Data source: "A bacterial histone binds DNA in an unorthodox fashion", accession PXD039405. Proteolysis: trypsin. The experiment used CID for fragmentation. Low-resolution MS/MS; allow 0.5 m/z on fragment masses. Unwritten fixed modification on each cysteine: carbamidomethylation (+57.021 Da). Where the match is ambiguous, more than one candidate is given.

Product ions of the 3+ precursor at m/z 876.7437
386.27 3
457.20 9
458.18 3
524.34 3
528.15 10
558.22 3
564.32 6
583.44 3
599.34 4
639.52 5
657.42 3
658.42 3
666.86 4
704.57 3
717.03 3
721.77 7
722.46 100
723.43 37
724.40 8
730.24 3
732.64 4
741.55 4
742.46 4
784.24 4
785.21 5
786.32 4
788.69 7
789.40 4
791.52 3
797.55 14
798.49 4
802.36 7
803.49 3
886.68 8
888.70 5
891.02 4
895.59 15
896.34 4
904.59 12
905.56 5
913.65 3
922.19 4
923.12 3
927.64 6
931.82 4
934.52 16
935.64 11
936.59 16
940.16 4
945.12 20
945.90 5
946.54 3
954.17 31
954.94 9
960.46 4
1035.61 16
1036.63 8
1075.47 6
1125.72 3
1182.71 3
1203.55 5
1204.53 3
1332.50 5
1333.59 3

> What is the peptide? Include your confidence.
LSHEDGYASDQENM[+15.9949]TLVPTYTLK (very high)

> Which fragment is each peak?
524.34	y4
722.46	y6
934.52	y8
1035.61	y9
1182.71	y10
802.36	b7
960.46	b9
1075.47	b10
1203.55	b11
1332.50	b12
666.86	b12 2+
797.55	b14 2+
904.59	b16 2+
954.17	b17 2+
564.32	b5-H2O
895.59	b16-H2O 2+
945.12	b17-H2O 2+
723.43	y6 M+1
935.64	y8 M+1
1036.63	y9 M+1
1204.53	b11 M+1
1333.59	b12 M+1

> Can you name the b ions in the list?
b7, b9, b10, b11, b12, b14, b16 and b17.

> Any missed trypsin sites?
No missed sites.